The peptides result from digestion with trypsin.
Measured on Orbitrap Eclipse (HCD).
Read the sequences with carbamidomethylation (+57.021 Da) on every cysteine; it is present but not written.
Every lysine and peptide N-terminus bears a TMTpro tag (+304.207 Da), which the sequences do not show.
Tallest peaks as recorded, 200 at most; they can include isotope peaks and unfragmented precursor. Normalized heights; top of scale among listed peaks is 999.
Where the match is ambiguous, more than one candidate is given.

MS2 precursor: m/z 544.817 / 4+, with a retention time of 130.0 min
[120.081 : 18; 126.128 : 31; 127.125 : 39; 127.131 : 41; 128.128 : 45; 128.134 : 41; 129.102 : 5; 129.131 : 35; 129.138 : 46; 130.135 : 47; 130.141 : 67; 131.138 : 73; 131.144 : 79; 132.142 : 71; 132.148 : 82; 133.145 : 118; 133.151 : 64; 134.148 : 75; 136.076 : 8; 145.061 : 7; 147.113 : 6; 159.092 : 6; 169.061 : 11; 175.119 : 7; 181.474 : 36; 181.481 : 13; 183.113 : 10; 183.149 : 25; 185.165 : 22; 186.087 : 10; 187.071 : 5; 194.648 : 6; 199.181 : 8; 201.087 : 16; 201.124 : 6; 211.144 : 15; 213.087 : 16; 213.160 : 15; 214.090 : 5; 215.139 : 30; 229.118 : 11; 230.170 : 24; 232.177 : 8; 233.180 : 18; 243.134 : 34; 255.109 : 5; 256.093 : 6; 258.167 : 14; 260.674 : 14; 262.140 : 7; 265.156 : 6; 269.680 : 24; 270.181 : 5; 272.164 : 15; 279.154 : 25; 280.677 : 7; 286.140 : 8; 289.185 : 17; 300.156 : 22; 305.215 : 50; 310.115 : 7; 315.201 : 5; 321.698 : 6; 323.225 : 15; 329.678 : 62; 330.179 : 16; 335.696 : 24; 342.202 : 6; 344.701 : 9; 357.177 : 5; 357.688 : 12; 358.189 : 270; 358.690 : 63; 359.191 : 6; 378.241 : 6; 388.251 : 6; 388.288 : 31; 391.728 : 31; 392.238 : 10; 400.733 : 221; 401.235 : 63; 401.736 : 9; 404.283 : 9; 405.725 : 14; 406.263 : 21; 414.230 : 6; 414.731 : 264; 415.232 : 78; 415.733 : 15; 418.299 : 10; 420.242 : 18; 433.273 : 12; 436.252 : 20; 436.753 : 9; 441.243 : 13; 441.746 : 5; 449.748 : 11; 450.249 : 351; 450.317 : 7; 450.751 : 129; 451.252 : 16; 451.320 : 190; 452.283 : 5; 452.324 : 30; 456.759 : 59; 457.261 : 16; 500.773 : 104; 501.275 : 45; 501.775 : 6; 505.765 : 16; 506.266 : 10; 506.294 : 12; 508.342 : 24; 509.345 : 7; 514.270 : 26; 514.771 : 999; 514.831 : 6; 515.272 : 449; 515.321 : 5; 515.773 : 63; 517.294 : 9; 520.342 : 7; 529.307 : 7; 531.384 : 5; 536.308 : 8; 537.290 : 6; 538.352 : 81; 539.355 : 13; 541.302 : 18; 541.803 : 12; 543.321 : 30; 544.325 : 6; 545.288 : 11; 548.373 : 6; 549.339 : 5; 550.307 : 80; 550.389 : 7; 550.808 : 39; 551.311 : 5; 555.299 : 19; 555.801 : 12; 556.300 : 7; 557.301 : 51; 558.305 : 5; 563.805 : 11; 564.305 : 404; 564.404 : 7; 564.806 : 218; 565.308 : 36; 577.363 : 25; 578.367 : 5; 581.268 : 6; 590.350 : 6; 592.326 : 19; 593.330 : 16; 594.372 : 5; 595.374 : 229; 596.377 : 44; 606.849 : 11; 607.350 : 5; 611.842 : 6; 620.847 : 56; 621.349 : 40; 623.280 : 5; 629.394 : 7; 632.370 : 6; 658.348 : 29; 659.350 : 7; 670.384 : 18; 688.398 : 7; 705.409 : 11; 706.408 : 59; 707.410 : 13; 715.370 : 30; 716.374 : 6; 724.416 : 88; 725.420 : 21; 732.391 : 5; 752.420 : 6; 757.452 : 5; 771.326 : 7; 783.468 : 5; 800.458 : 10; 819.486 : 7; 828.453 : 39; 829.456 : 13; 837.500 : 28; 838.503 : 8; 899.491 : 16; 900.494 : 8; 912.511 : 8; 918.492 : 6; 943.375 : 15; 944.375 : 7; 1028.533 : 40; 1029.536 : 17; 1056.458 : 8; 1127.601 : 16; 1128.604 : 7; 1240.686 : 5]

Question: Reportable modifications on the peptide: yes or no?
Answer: None to report.

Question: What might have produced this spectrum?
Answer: THDGLAEVLVLEGSK
P(correct): 99%

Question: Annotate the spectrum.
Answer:
126.128 → reporter ion
127.125 → reporter ion
127.131 → reporter ion
128.128 → reporter ion
128.134 → reporter ion
129.131 → reporter ion
129.138 → reporter ion
130.135 → reporter ion
130.141 → reporter ion
131.138 → reporter ion
131.144 → reporter ion
132.142 → reporter ion
132.148 → reporter ion
133.145 → reporter ion
133.151 → reporter ion
134.148 → reporter ion
145.061 → internal-GS
169.061 → internal-EG-H2O
185.165 → internal-VL-CO
187.071 → internal-EG
201.087 → internal-AE
201.124 → internal-EV-CO
213.160 → internal-VL
215.139 → internal-LE-CO
229.118 → internal-EV
243.134 → internal-LE
260.674 → y(2)-H2O^2+
269.680 → y(2)^2+
270.181 → y(2)^2+ isotope
272.164 → b(2)^2+
286.140 → internal-DGL
289.185 → y(3)-H2O^2+
300.156 → internal-AEV
305.215 → intact tag
310.115 → internal-HDG
329.678 → b(3)^2+
330.179 → b(3)^2+ isotope
342.202 → internal-EVL
357.177 → internal-DGLA
358.189 → b(4)^2+
358.690 → b(4)^2+ isotope
359.191 → b(4)^2+ 2nd isotope
405.725 → b(5)-H2O^2+
406.263 → b(1)
414.731 → b(5)^2+
415.232 → b(5)^2+ isotope
415.733 → b(5)^2+ 2nd isotope
441.243 → b(6)-H2O^2+
441.746 → b(6)-H2O^2+ isotope
450.249 → b(6)^2+
450.751 → b(6)^2+ isotope
451.252 → b(6)^2+ 2nd isotope
451.320 → y(1)
452.324 → y(1) isotope
505.765 → b(7)-H2O^2+
506.266 → b(7)-H2O^2+ isotope
514.771 → b(7)^2+
515.272 → b(7)^2+ isotope
515.321 → a(2)
515.773 → b(7)^2+ 2nd isotope
520.342 → y(2)-H2O
538.352 → y(2)
539.355 → y(2) isotope
555.299 → b(8)-H2O^2+
555.801 → b(8)-H2O^2+ isotope
556.300 → b(8)-H2O^2+ 2nd isotope
564.305 → b(8)^2+
564.806 → b(8)^2+ isotope
565.308 → b(8)^2+ 2nd isotope
577.363 → y(3)-H2O
578.367 → y(3)-H2O isotope
595.374 → y(3)
596.377 → y(3) isotope
611.842 → b(9)-H2O^2+
620.847 → b(9)^2+
621.349 → b(9)^2+ isotope
658.348 → b(3)
659.350 → b(3) isotope
670.384 → b(10)^2+
706.408 → y(4)-H2O
707.410 → y(4)-H2O isotope
715.370 → b(4)
716.374 → b(4) isotope
724.416 → y(4)
725.420 → y(4) isotope
800.458 → a(5)
819.486 → y(5)-H2O
828.453 → b(5)
829.456 → b(5) isotope
837.500 → y(5)
838.503 → y(5) isotope
899.491 → b(6)
900.494 → b(6) isotope
1028.533 → b(7)
1029.536 → b(7) isotope
1127.601 → b(8)
1128.604 → b(8) isotope
1240.686 → b(9)

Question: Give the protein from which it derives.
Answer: APC membrane recruitment protein 2 (Amer2, Q8CCJ4, Mus musculus), residues 100 to 114.

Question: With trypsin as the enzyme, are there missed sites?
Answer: There are none.

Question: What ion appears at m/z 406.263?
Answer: mz=406.263; ion=b(1); description=the first residue (T), charge 1+

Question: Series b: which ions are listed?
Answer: b1, b2, b3, b4, b5, b6, b7, b8, b9 and b10.